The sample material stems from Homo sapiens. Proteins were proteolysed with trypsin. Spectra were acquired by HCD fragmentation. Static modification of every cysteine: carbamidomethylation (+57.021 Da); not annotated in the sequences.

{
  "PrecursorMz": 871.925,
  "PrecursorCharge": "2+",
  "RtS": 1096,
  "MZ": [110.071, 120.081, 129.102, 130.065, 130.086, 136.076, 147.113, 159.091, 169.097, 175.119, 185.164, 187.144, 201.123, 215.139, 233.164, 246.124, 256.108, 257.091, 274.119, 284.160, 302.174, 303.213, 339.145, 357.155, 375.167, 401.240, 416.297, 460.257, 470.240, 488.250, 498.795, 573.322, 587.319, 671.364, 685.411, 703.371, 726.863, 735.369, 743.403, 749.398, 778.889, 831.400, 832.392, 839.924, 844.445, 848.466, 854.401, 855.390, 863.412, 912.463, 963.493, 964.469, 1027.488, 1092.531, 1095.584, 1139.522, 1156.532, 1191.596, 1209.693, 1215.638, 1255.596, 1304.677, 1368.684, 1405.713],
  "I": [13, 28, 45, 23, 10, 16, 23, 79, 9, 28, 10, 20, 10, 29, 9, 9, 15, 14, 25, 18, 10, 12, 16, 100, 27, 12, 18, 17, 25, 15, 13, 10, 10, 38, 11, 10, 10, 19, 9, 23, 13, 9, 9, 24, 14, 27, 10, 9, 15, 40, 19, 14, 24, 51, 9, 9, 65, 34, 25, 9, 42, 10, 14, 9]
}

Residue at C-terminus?
Lysine, symbol K.

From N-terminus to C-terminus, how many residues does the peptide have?
Number of residues: 14.

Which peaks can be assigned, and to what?
147.113 (y1) | 303.213 (y2) | 416.297 (y3) | 749.398 (y6) | 912.463 (y7) | 1027.488 (y8) | 1156.532 (y9) | 1255.596 (y10) | 1368.684 (y11) | 735.369 (y12(2+)) | 778.889 (y13(2+)) | 274.119 (b2) | 375.167 (b3) | 488.250 (b4) | 587.319 (b5) | 129.102 (y1-H2O) | 130.086 (y1-NH3) | 848.466 (y7-CH4SO) | 963.493 (y8-CH4SO) | 1092.531 (y9-CH4SO) | 1191.596 (y10-CH4SO) | 1304.677 (y11-CH4SO) | 703.371 (y12-CH4SO(2+)) | 726.863 (y12-NH3(2+)) | 256.108 (b2-H2O) | 357.155 (b3-H2O) | 470.240 (b4-H2O) | 246.124 (a2) | 460.257 (a4) | 839.924 (p-CH4SO(2+)) | 863.412 (p-NH3(2+)) | 187.144 (internal TL-CO) | 215.139 (internal TL) | 284.160 (internal STL-H2O) | 302.174 (internal STL) | 401.240 (internal STLV) | 136.076 (immonium Y) | 159.091 (immonium W)

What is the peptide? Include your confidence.
WSTLVEDYGM[Oxidation]ELRK (secure, 99%)

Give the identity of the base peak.
m/z 357.155: b3-H2O, the first 3 residues (WST), charge 1+ after loss of water.

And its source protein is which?
26S proteasome non-ATPase regulatory subunit 12 (PSMD12, O00232), residues 317 to 330.

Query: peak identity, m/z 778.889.
The annotation at m/z 778.889 is y13(2+), which stands for the last 13 residues (STLVEDYGMELRK), charge 2+.